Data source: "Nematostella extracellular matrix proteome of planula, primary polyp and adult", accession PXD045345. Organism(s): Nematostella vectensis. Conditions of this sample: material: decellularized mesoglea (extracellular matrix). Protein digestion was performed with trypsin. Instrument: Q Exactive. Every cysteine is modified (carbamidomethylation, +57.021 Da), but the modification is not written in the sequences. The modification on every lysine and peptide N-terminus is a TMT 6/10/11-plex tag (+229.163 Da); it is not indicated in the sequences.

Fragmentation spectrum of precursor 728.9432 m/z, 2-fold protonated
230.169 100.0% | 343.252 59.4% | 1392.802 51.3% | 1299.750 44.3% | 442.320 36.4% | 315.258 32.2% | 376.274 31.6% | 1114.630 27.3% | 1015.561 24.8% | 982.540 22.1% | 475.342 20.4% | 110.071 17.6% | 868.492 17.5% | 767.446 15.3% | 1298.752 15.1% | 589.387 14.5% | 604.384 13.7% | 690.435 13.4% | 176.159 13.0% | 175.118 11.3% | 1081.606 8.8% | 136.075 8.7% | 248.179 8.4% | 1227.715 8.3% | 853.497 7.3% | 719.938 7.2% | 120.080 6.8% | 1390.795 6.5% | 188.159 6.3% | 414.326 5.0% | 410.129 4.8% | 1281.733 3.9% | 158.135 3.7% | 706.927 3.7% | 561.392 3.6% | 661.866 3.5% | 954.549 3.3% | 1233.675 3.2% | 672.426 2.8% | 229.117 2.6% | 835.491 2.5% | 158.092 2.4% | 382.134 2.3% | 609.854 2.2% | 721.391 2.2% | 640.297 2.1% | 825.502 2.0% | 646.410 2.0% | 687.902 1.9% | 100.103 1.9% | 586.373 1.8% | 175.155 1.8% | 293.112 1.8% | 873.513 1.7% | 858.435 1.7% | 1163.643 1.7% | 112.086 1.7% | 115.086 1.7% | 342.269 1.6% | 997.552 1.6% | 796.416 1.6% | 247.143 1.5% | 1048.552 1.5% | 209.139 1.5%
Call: IVFTYEVK
Match probability: 0.99
Modified residues: only the fixed ones
Formula: C65[13C]8H115N11[15N]2O17
Monoisotopic mass: 1455.8743 Da
Error: -1.7 ppm
Bonds covered: 7 of 7
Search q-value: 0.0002
Stretches of unproven order: none
Interpreted peaks: 376.274 = y1 +K, 475.342 = y2 +V, 604.384 = y3 +E, 767.446 = y4 +Y, 868.492 = y5 +T, 1015.561 = y6 +F, 1114.630 = y7 +V, 343.252 = b1 +I, 442.320 = b2 +V, 589.387 = b3 +F, 690.435 = b4 +T, 853.497 = b5 +Y, 982.540 = b6 +E, 1081.606 = b7 +V, 586.373 = y3-H2O, 997.552 = y6-H2O, 672.426 = b4-H2O, 835.491 = b5-H2O, 315.258 = a1, 414.326 = a2, 561.392 = a3, 825.502 = a5, 954.549 = a6, 719.938 = precursor-H2O^2+, 229.117 = int EV, 247.143 = int VF, 293.112 = int YE, 120.080 = immonium F, 136.075 = immonium Y, 230.169 = tag ion